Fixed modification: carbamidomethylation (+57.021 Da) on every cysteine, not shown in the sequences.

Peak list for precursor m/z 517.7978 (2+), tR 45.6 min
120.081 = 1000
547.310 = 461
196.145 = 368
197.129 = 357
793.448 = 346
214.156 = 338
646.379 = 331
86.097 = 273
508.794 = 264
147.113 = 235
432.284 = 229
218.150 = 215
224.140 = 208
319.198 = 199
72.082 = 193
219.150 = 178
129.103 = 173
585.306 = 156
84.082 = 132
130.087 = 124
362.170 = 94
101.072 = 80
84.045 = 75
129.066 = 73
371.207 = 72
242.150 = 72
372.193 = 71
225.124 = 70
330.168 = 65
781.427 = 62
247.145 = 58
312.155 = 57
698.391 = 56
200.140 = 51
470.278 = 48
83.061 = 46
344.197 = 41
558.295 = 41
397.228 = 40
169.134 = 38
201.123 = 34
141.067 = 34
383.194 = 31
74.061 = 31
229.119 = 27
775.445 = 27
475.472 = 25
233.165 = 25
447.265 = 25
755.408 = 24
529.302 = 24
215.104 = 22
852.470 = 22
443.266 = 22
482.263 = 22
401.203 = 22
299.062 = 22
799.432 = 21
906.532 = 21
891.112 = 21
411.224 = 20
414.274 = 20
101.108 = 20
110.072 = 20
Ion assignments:
m/z 147.113: y1
m/z 218.150: y2
m/z 319.198: y3
m/z 432.284: y4
m/z 547.310: y5
m/z 646.379: y6
m/z 793.448: y7
m/z 397.228: y7^2+
m/z 906.532: y8
m/z 242.150: b2
m/z 129.103: y1-H2O
m/z 130.087: y1-NH3
m/z 200.140: y2-H2O
m/z 201.123: y2-NH3
m/z 414.274: y4-H2O
m/z 529.302: y5-H2O
m/z 775.445: y7-H2O
m/z 224.140: b2-H2O
m/z 225.124: b2-NH3
m/z 371.207: b3-H2O
m/z 372.193: b3-NH3
m/z 470.278: b4-H2O
m/z 585.306: b5-H2O
m/z 698.391: b6-H2O
m/z 799.432: b7-H2O
m/z 101.072: a1
m/z 214.156: a2
m/z 508.794: parent-H2O^2+
m/z 215.104: internal-VD
m/z 219.150: internal-FV-CO
m/z 229.119: internal-DL
m/z 247.145: internal-FV
m/z 312.155: internal-DLT-H2O
m/z 330.168: internal-DLT
m/z 362.170: internal-FVD
m/z 401.203: internal-DLTA
m/z 72.082: V immonium
m/z 74.061: T immonium
m/z 84.045: Q-NH3 immonium
m/z 84.082: K-NH3 immonium
m/z 86.097: L/I immonium
m/z 101.108: K immonium
m/z 120.081: F immonium
Best candidate: QLFVDLTAK (0.99)
Modifications: none
Elemental formula: C48H79N11O14
Error: +0.2 ppm
Bond coverage: 8 of 8
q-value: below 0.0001
From protein: Phospho-2-dehydro-3-deoxyheptonate aldolase (FUG_LOCUS145574, A0A2H3FI92)
Measured neutral mass: 1033.581 Da

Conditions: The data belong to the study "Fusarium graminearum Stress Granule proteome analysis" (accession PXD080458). The sample comes from Fusarium graminearum. Sample conditions: extract: stress granule-enriched fraction. The enzyme used for digestion was trypsin. Acquired on Q Exactive.